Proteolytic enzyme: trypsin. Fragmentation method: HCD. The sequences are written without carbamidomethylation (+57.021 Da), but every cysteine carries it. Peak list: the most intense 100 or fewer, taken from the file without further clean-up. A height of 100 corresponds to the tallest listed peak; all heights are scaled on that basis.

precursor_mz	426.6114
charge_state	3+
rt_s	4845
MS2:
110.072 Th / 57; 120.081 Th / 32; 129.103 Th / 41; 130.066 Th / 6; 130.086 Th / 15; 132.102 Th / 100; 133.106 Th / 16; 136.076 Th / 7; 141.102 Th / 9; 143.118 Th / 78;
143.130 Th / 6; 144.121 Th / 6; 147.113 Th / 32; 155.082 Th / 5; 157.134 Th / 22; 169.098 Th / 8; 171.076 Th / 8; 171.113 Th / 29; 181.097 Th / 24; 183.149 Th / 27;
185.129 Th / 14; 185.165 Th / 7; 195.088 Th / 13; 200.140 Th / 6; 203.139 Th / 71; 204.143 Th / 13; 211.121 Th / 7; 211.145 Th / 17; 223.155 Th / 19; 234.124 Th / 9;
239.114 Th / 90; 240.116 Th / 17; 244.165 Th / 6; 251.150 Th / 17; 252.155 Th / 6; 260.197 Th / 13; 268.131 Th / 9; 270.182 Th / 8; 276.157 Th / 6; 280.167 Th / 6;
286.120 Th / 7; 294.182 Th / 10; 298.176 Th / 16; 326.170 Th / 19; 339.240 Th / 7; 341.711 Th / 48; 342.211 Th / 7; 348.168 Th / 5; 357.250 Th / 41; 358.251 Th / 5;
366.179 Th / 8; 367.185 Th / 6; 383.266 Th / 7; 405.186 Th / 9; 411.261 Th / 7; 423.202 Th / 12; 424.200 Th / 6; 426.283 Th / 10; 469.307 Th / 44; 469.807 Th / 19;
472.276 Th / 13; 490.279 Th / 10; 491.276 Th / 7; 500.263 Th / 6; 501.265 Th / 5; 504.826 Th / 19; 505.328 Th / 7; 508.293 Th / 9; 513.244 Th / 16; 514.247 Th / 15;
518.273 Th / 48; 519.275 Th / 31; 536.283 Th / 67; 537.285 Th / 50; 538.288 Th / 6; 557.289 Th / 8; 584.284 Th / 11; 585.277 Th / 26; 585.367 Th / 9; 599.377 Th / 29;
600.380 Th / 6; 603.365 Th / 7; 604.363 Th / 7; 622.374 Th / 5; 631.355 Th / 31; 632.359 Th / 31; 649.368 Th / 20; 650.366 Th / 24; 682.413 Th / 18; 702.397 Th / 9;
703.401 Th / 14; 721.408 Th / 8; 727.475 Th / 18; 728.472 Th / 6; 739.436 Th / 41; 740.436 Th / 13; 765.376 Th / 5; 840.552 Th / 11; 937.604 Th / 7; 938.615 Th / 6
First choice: GLVAPLKPLIEK (prob. 99%)
Molecular formula: C61H108N14O15
Precursor mass error: +0.4 ppm
Share of listed intensity explained: 21%
Termini: one end was not made by the enzyme
Order not fixed by the main ion series: G1-L2, P8-I10
Ion assignments: y(1)-H2O (129.103) | y(2)-NH3++ (130.066) | y(1)-NH3 (130.086) | a(2) (143.118) | a(2) M+1 (144.121) | y(1) (147.113) | b(2) (171.113) | b(3) (270.182) | y(2) (276.157) | y(8)++ (469.307) | y(8)++ M+1 (469.807) | y(9)++ (504.826) | y(9)++ M+1 (505.328) | y(5) (599.377) | y(5) M+1 (600.380) | y(6) (727.475) | y(6) M+1 (728.472) | y(7) (840.552) | y(8) (937.604) | y(8) M+1 (938.615)